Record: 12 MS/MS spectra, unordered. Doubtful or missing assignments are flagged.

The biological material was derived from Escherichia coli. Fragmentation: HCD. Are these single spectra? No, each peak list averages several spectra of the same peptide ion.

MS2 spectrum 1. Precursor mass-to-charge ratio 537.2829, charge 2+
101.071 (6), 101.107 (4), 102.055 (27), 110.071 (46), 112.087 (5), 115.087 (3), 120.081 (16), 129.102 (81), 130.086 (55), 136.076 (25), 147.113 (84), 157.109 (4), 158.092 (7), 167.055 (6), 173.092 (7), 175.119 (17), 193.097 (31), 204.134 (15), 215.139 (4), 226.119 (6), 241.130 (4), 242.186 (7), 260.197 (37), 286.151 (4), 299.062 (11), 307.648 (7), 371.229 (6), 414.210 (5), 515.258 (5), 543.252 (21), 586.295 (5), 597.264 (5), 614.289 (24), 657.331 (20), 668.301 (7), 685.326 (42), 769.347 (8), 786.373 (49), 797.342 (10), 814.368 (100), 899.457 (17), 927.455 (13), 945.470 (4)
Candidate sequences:
1. REQEAAELK (99%)
Intensity explained: 75%; From protein: Translation initiation factor IF-2 (infB, P0A705); Taxon: Escherichia coli
Fragment ions:
101.071 6 imm(Q)
101.107 4 imm(K)
102.055 27 imm(E)
110.071 46 n/a
112.087 5 imm(R-NH3)
115.087 3 n/a
120.081 16 n/a
129.102 81 y1-H2O
130.086 55 y1-NH3
136.076 25 n/a
147.113 84 y1
157.109 4 n/a
158.092 7 n/a
167.055 6 n/a
173.092 7 n/a
175.119 17 n/a
193.097 31 n/a
204.134 15 n/a
215.139 4 n/a
226.119 6 n/a
241.130 4 n/a
242.186 7 y2-H2O
260.197 37 y2
286.151 4 b2
299.062 11 n/a
307.648 7 b5^2
371.229 6 y3-H2O
414.210 5 b3
515.258 5 a4
543.252 21 b4
586.295 5 a5
597.264 5 b5-NH3
614.289 24 b5
657.331 20 a6
668.301 7 b6-NH3
685.326 42 b6
769.347 8 n/a
786.373 49 a7
797.342 10 b7-NH3
814.368 100 b7
899.457 17 a8
927.455 13 b8
945.470 4 n/a

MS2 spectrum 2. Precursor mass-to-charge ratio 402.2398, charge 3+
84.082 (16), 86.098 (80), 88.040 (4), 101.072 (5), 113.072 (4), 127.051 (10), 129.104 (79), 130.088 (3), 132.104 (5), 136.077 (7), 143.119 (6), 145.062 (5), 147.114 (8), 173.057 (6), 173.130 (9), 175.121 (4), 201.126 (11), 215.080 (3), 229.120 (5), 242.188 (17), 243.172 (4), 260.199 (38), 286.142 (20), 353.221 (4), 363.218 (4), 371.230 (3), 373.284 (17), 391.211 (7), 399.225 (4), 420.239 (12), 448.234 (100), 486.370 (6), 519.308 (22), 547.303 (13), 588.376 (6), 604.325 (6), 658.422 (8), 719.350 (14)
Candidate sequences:
1. RYAGVGDIIKI (99%)
Intensity explained: 75%; From protein: Large ribosomal subunit protein uL14 (rplN, P0ADY3); Taxon: Escherichia coli
Fragment ions:
84.082 16 imm(K-NH3)
86.098 80 imm(L/I)
88.040 4 imm(D)
101.072 5 n/a
113.072 4 n/a
127.051 10 n/a
129.104 79 n/a
130.088 3 n/a
132.104 5 y1
136.077 7 imm(Y)
143.119 6 n/a
145.062 5 GD-CO internal
147.114 8 n/a
173.057 6 GD internal
173.130 9 n/a
175.121 4 n/a
201.126 11 DI-CO internal
215.080 3 n/a
229.120 5 DI internal
242.188 17 y2-H2O
243.172 4 y2-NH3
260.199 38 y2
286.142 20 GDI internal
353.221 4 n/a
363.218 4 a3
371.230 3 n/a
373.284 17 y3
391.211 7 b3
399.225 4 GDII internal
420.239 12 a4
448.234 100 b4
486.370 6 y4
519.308 22 a5
547.303 13 b5
588.376 6 n/a
604.325 6 b6
658.422 8 y6
719.350 14 b7

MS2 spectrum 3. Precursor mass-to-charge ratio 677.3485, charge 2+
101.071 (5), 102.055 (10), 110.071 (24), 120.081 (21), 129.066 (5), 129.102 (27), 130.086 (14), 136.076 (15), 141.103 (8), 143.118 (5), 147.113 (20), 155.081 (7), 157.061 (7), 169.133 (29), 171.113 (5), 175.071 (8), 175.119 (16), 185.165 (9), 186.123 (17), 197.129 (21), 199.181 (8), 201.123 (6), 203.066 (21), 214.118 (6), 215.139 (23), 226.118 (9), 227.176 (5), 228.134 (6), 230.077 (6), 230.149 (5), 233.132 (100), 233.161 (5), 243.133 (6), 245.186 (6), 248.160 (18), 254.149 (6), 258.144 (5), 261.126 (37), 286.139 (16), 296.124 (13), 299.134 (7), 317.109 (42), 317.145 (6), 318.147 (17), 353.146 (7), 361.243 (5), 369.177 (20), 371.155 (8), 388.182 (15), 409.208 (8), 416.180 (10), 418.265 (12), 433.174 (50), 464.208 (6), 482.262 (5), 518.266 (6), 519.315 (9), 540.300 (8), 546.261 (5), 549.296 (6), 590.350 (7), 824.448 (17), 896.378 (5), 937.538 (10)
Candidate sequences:
1. SDN(+0.98)VIFSATGITK (99%)
Intensity explained: 22%; From protein: Fructose-1,6-bisphosphatase 1 class 2 (glpX, P0A9C9); Taxon: Escherichia coli
Fragment ions:
101.071 5 n/a
102.055 10 n/a
110.071 24 n/a
120.081 21 imm(F)
129.066 5 n/a
129.102 27 y1-H2O
130.086 14 y1-NH3
136.076 15 n/a
141.103 8 n/a
143.118 5 n/a
147.113 20 y1
155.081 7 n/a
157.061 7 n/a
169.133 29 n/a
171.113 5 n/a
175.071 8 a2
175.119 16 n/a
185.165 9 n/a
186.123 17 n/a
197.129 21 n/a
199.181 8 n/a
201.123 6 n/a
203.066 21 b2
214.118 6 n/a
215.139 23 n/a
226.118 9 n/a
227.176 5 n/a
228.134 6 n/a
230.077 6 n/a
230.149 5 y2-H2O
233.132 100 n/a
233.161 5 n/a
243.133 6 n/a
245.186 6 n/a
248.160 18 y2
254.149 6 n/a
258.144 5 n/a
261.126 37 n/a
286.139 16 n/a
296.124 13 n/a
299.134 7 n/a
317.109 42 n/a
317.145 6 n/a
318.147 17 n/a
353.146 7 n/a
361.243 5 y3
369.177 20 n/a
371.155 8 n/a
388.182 15 n/a
409.208 8 n/a
416.180 10 n/a
418.265 12 y4
433.174 50 n/a
464.208 6 n/a
482.262 5 n/a
518.266 6 n/a
519.315 9 y5
540.300 8 n/a
546.261 5 n/a
549.296 6 n/a
590.350 7 y6
824.448 17 y8
896.378 5 n/a
937.538 10 y9

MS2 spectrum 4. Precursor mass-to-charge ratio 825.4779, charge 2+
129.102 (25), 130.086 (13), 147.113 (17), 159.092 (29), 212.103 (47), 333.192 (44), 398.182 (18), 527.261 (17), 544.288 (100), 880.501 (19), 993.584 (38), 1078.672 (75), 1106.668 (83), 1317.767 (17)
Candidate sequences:
1. RVQPINTALIPNWK (90%)
Intensity explained: 100%; From protein: Bifunctional polyhydroxybutyrate synthase / ABC transporter periplasmic binding protein (ydcS, P76108); Taxon: Escherichia coli
Fragment ions:
129.102 25 y1-H2O
130.086 13 y1-NH3
147.113 17 y1
159.092 29 imm(W)
212.103 47 PN internal
333.192 44 y2
398.182 18 PNW internal
527.261 17 y4-NH3
544.288 100 y4
880.501 19 b8
993.584 38 b9
1078.672 75 a10
1106.668 83 b10
1317.767 17 b12

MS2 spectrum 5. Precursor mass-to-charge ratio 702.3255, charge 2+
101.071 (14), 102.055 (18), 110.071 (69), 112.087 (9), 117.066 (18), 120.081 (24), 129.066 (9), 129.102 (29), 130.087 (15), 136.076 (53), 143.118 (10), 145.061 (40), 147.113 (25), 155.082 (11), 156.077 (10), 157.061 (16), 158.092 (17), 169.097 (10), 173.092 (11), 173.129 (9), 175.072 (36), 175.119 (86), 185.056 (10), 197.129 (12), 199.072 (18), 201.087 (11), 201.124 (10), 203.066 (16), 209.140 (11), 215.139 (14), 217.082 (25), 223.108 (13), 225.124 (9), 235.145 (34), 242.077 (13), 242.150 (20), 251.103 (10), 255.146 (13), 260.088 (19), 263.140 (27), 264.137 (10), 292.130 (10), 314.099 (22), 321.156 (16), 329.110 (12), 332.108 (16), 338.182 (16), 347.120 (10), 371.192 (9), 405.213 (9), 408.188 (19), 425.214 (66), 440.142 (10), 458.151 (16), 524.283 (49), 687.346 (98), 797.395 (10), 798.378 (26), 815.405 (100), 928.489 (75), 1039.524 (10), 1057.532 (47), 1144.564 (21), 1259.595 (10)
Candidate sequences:
1. SGN(+0.98)SELQYVSYR (99%)
Intensity explained: 78%; From protein: DNA-directed RNA polymerase subunit beta (rpoB, P0A8V2); Taxon: Escherichia coli
Fragment ions:
101.071 14 imm(Q)
102.055 18 imm(E)
110.071 69 n/a
112.087 9 imm(R-NH3)
117.066 18 a2
120.081 24 n/a
129.066 9 n/a
129.102 29 n/a
130.087 15 n/a
136.076 53 imm(Y)
143.118 10 n/a
145.061 40 b2
147.113 25 n/a
155.082 11 n/a
156.077 10 n/a
157.061 16 n/a
158.092 17 y1-NH3
169.097 10 n/a
173.092 11 n/a
173.129 9 n/a
175.072 36 N(+0.98)S-CO internal
175.119 86 y1
185.056 10 N(+0.98)S-H2O internal
197.129 12 n/a
199.072 18 SE-H2O internal
201.087 11 n/a
201.124 10 n/a
203.066 16 N(+0.98)S internal
209.140 11 n/a
215.139 14 n/a
217.082 25 SE internal
223.108 13 SY-CO internal
225.124 9 n/a
235.145 34 YV-CO internal
242.077 13 b3-H2O
242.150 20 LQ internal
251.103 10 SY internal
255.146 13 n/a
260.088 19 b3
263.140 27 YV internal
264.137 10 QY-CO internal
292.130 10 QY internal
314.099 22 N(+0.98)SE-H2O internal
321.156 16 y2-NH3
329.110 12 b4-H2O
332.108 16 N(+0.98)SE internal
338.182 16 y2
347.120 10 b4
371.192 9 ELQ internal
405.213 9 LQY internal
408.188 19 y3-NH3
425.214 66 y3
440.142 10 n/a
458.151 16 b5-H2O
524.283 49 y4
687.346 98 y5
797.395 10 y6-H2O
798.378 26 y6-NH3
815.405 100 y6
928.489 75 y7
1039.524 10 y8-H2O
1057.532 47 y8
1144.564 21 y9
1259.595 10 y10

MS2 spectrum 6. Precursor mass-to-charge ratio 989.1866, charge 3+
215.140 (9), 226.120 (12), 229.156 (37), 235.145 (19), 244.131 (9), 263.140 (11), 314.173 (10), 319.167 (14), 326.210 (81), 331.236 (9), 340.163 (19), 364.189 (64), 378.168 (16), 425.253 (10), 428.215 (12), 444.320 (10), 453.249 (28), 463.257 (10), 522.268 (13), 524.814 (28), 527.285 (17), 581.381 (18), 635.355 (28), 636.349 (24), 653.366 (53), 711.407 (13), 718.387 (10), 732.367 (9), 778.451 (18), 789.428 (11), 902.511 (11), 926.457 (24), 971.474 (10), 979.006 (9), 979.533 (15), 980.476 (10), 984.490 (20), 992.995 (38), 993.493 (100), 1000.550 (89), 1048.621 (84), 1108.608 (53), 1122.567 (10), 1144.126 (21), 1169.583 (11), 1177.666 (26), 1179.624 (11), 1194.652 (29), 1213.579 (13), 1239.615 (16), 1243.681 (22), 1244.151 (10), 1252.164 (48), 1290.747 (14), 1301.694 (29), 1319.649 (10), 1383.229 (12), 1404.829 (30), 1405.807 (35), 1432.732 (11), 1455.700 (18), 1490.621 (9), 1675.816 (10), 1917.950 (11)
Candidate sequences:
1. SLYVDTAPMRGQIQDIEPEQIHLAIK (99%)
Intensity explained: 36%; From protein: PhoH-like protein (ybeZ, P0A9K3); Taxon: Escherichia coli
Fragment ions:
215.140 9 n/a
226.120 12 n/a
229.156 37 n/a
235.145 19 n/a
244.131 9 n/a
263.140 11 n/a
314.173 10 n/a
319.167 14 n/a
326.210 81 n/a
331.236 9 y3
340.163 19 n/a
364.189 64 b3
378.168 16 YVD internal
425.253 10 n/a
428.215 12 n/a
444.320 10 y4
453.249 28 n/a
463.257 10 b4
522.268 13 n/a
524.814 28 y9^2
527.285 17 n/a
581.381 18 y5
635.355 28 n/a
636.349 24 n/a
653.366 53 n/a
711.407 13 n/a
718.387 10 PEQIHL internal
732.367 9 b7-H2O
778.451 18 n/a
789.428 11 n/a
902.511 11 n/a
926.457 24 n/a
971.474 10 n/a
979.006 9 n/a
979.533 15 n/a
980.476 10 n/a
984.490 20 n/a
992.995 38 n/a
993.493 100 n/a
1000.550 89 n/a
1048.621 84 y9
1108.608 53 y19^2
1122.567 10 n/a
1144.126 21 y20^2
1169.583 11 n/a
1177.666 26 y10
1179.624 11 n/a
1194.652 29 y21^2
1213.579 13 n/a
1239.615 16 n/a
1243.681 22 n/a
1244.151 10 n/a
1252.164 48 y22^2
1290.747 14 y11
1301.694 29 y23^2
1319.649 10 b12
1383.229 12 y24^2
1404.829 30 n/a
1405.807 35 n/a
1432.732 11 b13
1455.700 18 n/a
1490.621 9 n/a
1675.816 10 b15
1917.950 11 b17

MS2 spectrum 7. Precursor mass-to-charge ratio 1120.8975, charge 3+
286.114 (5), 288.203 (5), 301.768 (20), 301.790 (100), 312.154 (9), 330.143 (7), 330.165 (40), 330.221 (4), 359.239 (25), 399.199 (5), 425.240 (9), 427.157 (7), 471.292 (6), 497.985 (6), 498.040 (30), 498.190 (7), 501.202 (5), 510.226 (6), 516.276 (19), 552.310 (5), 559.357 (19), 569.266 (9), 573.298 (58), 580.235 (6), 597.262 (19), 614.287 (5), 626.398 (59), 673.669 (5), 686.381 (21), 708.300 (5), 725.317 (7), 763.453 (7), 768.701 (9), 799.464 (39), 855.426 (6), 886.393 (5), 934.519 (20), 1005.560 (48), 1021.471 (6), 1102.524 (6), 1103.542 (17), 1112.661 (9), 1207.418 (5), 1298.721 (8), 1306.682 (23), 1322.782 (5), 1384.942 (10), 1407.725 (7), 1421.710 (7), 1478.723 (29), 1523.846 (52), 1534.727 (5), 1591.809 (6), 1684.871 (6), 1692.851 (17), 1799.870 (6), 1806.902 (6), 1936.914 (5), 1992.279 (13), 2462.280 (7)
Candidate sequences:
1. SQNNGLQLQN(+0.98)LTIENTLGDSVDAGNHPAVALR (75%)
2. SQNNGLQLQNLTIEN(+0.98)TLGDSVDAGNHPAVALR (20%)
Localization is not certain.
From protein: Putative acyl-CoA thioester hydrolase YbhC (ybhC, P46130); Taxon: Escherichia coli
Fragment ions for the first candidate:
286.114 5 NNG internal
288.203 5 y2
301.768 20 n/a
301.790 100 n/a
312.154 9 N(+0.98)LT-H2O internal
330.143 7 b3
330.165 40 N(+0.98)LT internal
330.221 4 n/a
359.239 25 y3
399.199 5 NNGL internal
425.240 9 n/a
427.157 7 b4-NH3
471.292 6 n/a
497.985 6 n/a
498.040 30 n/a
498.190 7 n/a
501.202 5 b5
510.226 6 n/a
516.276 19 n/a
552.310 5 n/a
559.357 19 n/a
569.266 9 n/a
573.298 58 n/a
580.235 6 n/a
597.262 19 b6-NH3
614.287 5 b6
626.398 59 y6
673.669 5 n/a
686.381 21 n/a
708.300 5 n/a
725.317 7 b7-NH3
763.453 7 y7
768.701 9 n/a
799.464 39 n/a
855.426 6 b8
886.393 5 n/a
934.519 20 y9
1005.560 48 y10
1021.471 6 n/a
1102.524 6 n/a
1103.542 17 y11-NH3
1112.661 9 n/a
1207.418 5 n/a
1298.721 8 n/a
1306.682 23 y13
1322.782 5 n/a
1384.942 10 n/a
1407.725 7 b13-H2O
1421.710 7 y14
1478.723 29 y15
1523.846 52 n/a
1534.727 5 n/a
1591.809 6 y16
1684.871 6 n/a
1692.851 17 y17
1799.870 6 n/a
1806.902 6 y18
1936.914 5 n/a
1992.279 13 n/a
2462.280 7 n/a

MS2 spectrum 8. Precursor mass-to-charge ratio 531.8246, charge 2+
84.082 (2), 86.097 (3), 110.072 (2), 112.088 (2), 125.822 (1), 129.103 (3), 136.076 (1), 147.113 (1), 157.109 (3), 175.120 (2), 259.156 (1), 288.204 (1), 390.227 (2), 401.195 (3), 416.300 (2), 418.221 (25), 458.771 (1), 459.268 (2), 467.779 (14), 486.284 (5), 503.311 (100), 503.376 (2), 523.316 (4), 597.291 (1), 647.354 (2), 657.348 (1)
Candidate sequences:
1. RTIFELRK (90%)
Intensity explained: 11%; From protein: DNA gyrase subunit A (gyrA, P0AES4); Taxon: Escherichia coli
Fragment ions:
84.082 2 imm(K-NH3)
86.097 3 imm(L/I)
110.072 2 n/a
112.088 2 imm(R-NH3)
125.822 1 n/a
129.103 3 y1-H2O
136.076 1 n/a
147.113 1 y1
157.109 3 n/a
175.120 2 n/a
259.156 1 n/a
288.204 1 n/a
390.227 2 n/a
401.195 3 n/a
416.300 2 y3
418.221 25 n/a
458.771 1 b7^2
459.268 2 n/a
467.779 14 n/a
486.284 5 n/a
503.311 100 n/a
503.376 2 n/a
523.316 4 prec-NH3^2
597.291 1 n/a
647.354 2 b5
657.348 1 n/a

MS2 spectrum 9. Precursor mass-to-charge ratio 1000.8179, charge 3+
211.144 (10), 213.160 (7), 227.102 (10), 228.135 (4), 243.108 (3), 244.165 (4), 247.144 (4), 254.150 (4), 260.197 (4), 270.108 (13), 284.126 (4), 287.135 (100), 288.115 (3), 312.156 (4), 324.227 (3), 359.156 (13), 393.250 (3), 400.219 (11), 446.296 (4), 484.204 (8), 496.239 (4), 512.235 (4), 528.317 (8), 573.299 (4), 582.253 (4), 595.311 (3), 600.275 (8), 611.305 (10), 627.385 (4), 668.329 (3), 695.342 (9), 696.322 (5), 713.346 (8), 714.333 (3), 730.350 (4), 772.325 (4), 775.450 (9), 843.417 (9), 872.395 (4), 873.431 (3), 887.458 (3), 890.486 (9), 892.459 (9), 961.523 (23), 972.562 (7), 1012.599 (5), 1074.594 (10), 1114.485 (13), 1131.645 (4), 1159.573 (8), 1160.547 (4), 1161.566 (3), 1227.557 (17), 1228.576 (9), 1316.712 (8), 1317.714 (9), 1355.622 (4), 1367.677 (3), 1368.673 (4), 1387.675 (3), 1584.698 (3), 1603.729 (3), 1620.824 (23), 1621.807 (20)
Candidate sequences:
1. RNDVDDGVQDIQNDVN(+0.98)QLADSLESVLK (75%)
2. RNDVDDGVQDIQN(+0.98)DVNQLADSLESVLK (25%)
Localization is not certain.
From protein: Uncharacterized protein YgaM (ygaM, P0ADQ7); Taxon: Escherichia coli
Fragment ions for the first candidate:
211.144 10 n/a
213.160 7 n/a
227.102 10 n/a
228.135 4 n/a
243.108 3 n/a
244.165 4 n/a
247.144 4 n/a
254.150 4 n/a
260.197 4 y2
270.108 13 n/a
284.126 4 n/a
287.135 100 n/a
288.115 3 n/a
312.156 4 n/a
324.227 3 n/a
359.156 13 n/a
393.250 3 n/a
400.219 11 n/a
446.296 4 y4
484.204 8 n/a
496.239 4 n/a
512.235 4 n/a
528.317 8 n/a
573.299 4 n/a
582.253 4 b5-H2O
595.311 3 n/a
600.275 8 b5
611.305 10 n/a
627.385 4 n/a
668.329 3 n/a
695.342 9 n/a
696.322 5 n/a
713.346 8 n/a
714.333 3 n/a
730.350 4 n/a
772.325 4 b7
775.450 9 y7
843.417 9 n/a
872.395 4 n/a
873.431 3 n/a
887.458 3 y16^2
890.486 9 y8
892.459 9 n/a
961.523 23 y9
972.562 7 n/a
1012.599 5 n/a
1074.594 10 y10
1114.485 13 b10
1131.645 4 n/a
1159.573 8 n/a
1160.547 4 n/a
1161.566 3 n/a
1227.557 17 b11
1228.576 9 b11+i
1316.712 8 n/a
1317.714 9 y12
1355.622 4 b12
1367.677 3 n/a
1368.673 4 n/a
1387.675 3 n/a
1584.698 3 b14
1603.729 3 n/a
1620.824 23 n/a
1621.807 20 n/a

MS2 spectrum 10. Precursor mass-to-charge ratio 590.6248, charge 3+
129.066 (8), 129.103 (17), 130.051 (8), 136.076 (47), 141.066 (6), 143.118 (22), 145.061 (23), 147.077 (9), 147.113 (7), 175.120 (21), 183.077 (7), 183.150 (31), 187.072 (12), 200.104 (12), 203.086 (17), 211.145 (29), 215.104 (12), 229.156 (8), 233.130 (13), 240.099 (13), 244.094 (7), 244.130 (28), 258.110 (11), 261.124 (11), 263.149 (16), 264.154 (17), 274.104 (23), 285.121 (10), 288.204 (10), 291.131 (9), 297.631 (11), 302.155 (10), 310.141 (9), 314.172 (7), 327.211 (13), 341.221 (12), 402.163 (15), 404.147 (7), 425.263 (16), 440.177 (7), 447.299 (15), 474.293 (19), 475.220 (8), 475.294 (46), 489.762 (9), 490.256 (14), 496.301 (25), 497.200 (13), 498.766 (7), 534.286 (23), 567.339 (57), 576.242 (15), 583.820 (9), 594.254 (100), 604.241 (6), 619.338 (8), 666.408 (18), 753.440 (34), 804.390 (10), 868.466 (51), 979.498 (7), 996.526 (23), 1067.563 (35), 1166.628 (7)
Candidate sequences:
1. SGEQMAVAQDSVAAHLR (99%)
Intensity explained: 41%
Fragment ions:
129.066 8 n/a
129.103 17 n/a
130.051 8 n/a
136.076 47 n/a
141.066 6 n/a
143.118 22 n/a
145.061 23 b2
147.077 9 n/a
147.113 7 n/a
175.120 21 y1
183.077 7 n/a
183.150 31 n/a
187.072 12 n/a
200.104 12 n/a
203.086 17 n/a
211.145 29 n/a
215.104 12 n/a
229.156 8 n/a
233.130 13 n/a
240.099 13 n/a
244.094 7 n/a
244.130 28 n/a
258.110 11 n/a
261.124 11 n/a
263.149 16 n/a
264.154 17 n/a
274.104 23 b3
285.121 10 n/a
288.204 10 y2
291.131 9 n/a
297.631 11 n/a
302.155 10 MAV internal
310.141 9 n/a
314.172 7 n/a
327.211 13 n/a
341.221 12 n/a
402.163 15 b4
404.147 7 n/a
425.263 16 y3
440.177 7 n/a
447.299 15 n/a
474.293 19 n/a
475.220 8 n/a
475.294 46 n/a
489.762 9 y9-H2O^2
490.256 14 y9-NH3^2
496.301 25 y4
497.200 13 n/a
498.766 7 y9^2
534.286 23 y10^2
567.339 57 y5
576.242 15 a6
583.820 9 y11^2
594.254 100 n/a
604.241 6 b6
619.338 8 y12^2
666.408 18 y6
753.440 34 y7
804.390 10 n/a
868.466 51 y8
979.498 7 y9-NH3
996.526 23 y9
1067.563 35 y10
1166.628 7 y11

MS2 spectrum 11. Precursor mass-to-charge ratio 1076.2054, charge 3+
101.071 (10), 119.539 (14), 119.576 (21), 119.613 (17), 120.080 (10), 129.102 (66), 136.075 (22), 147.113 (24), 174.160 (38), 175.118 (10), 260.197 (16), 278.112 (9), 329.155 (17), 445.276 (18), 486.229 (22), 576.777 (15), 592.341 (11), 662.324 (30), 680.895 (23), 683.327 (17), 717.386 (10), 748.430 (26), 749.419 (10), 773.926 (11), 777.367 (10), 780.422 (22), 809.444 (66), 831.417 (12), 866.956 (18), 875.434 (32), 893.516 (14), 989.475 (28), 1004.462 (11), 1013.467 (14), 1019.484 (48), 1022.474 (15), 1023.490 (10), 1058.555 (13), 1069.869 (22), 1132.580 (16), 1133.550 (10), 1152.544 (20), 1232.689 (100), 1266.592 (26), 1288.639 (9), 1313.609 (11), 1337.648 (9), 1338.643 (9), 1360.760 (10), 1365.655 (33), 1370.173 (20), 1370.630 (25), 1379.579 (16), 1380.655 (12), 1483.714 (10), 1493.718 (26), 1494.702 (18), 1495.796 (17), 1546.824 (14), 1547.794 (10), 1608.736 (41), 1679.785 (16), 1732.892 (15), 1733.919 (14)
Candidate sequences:
1. RGDYAVNVNYNVQ(+0.98)N(+0.98)AGEKPLEISTFGQLK (85%)
2. RGDYAVNVNYN(+0.98)VQN(+0.98)AGEKPLEISTFGQLK (15%)
Localization is not certain.
Intensity explained: 59%
Fragment ions for the first candidate:
101.071 10 imm(Q)
119.539 14 n/a
119.576 21 n/a
119.613 17 n/a
120.080 10 imm(F)
129.102 66 y1-H2O
136.075 22 imm(Y)
147.113 24 y1
174.160 38 n/a
175.118 10 n/a
260.197 16 y2
278.112 9 NY internal
329.155 17 b3
445.276 18 y4
486.229 22 b9-H2O^2
576.777 15 b10^2
592.341 11 y5
662.324 30 b6
680.895 23 y12^2
683.327 17 b12^2
717.386 10 n/a
748.430 26 n/a
749.419 10 n/a
773.926 11 y14^2
777.367 10 n/a
780.422 22 y7
809.444 66 y15^2
831.417 12 n/a
866.956 18 y16^2
875.434 32 b8
893.516 14 y8
989.475 28 b9
1004.462 11 n/a
1013.467 14 n/a
1019.484 48 n/a
1022.474 15 n/a
1023.490 10 n/a
1058.555 13 n/a
1069.869 22 n/a
1132.580 16 n/a
1133.550 10 n/a
1152.544 20 b10
1232.689 100 y11
1266.592 26 b11
1288.639 9 n/a
1313.609 11 n/a
1337.648 9 a12
1338.643 9 a12+i
1360.760 10 y12
1365.655 33 b12
1370.173 20 n/a
1370.630 25 n/a
1379.579 16 n/a
1380.655 12 n/a
1483.714 10 n/a
1493.718 26 n/a
1494.702 18 b13
1495.796 17 n/a
1546.824 14 y14
1547.794 10 n/a
1608.736 41 n/a
1679.785 16 n/a
1732.892 15 y16
1733.919 14 y16+i

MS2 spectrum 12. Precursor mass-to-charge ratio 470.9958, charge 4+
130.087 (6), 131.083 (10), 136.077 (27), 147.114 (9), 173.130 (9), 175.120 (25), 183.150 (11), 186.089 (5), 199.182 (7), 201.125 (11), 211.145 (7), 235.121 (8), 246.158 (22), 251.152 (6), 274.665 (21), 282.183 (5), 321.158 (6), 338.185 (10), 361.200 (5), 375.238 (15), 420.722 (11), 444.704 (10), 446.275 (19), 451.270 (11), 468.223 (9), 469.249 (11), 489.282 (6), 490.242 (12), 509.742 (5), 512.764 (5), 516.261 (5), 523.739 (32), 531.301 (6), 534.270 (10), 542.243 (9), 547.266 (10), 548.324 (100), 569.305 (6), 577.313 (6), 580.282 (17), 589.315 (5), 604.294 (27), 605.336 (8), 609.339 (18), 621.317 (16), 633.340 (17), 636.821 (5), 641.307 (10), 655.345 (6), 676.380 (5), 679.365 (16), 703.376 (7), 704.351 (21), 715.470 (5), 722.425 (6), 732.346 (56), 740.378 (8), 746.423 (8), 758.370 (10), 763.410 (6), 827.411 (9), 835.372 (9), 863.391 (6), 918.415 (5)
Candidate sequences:
1. SATDRYSHQLLYATVR (90%)
Intensity explained: 22%; From protein: Probable fructoselysine utilization operon transcriptional repressor (frlR, P45544); Taxon: Escherichia coli
Fragment ions:
130.087 6 n/a
131.083 10 a2
136.077 27 imm(Y)
147.114 9 n/a
173.130 9 n/a
175.120 25 y1
183.150 11 n/a
186.089 5 n/a
199.182 7 n/a
201.125 11 n/a
211.145 7 n/a
235.121 8 n/a
246.158 22 n/a
251.152 6 n/a
274.665 21 n/a
282.183 5 n/a
321.158 6 n/a
338.185 10 n/a
361.200 5 n/a
375.238 15 y3
420.722 11 n/a
444.704 10 n/a
446.275 19 y4
451.270 11 n/a
468.223 9 n/a
469.249 11 n/a
489.282 6 n/a
490.242 12 n/a
509.742 5 n/a
512.764 5 n/a
516.261 5 n/a
523.739 32 b9^2
531.301 6 n/a
534.270 10 n/a
542.243 9 n/a
547.266 10 n/a
548.324 100 n/a
569.305 6 n/a
577.313 6 n/a
580.282 17 b10^2
589.315 5 n/a
604.294 27 n/a
605.336 8 n/a
609.339 18 y5
621.317 16 n/a
633.340 17 n/a
636.821 5 b11^2
641.307 10 n/a
655.345 6 n/a
676.380 5 n/a
679.365 16 n/a
703.376 7 n/a
704.351 21 n/a
715.470 5 n/a
722.425 6 y6
732.346 56 n/a
740.378 8 n/a
746.423 8 n/a
758.370 10 n/a
763.410 6 n/a
827.411 9 n/a
835.372 9 n/a
863.391 6 n/a
918.415 5 b8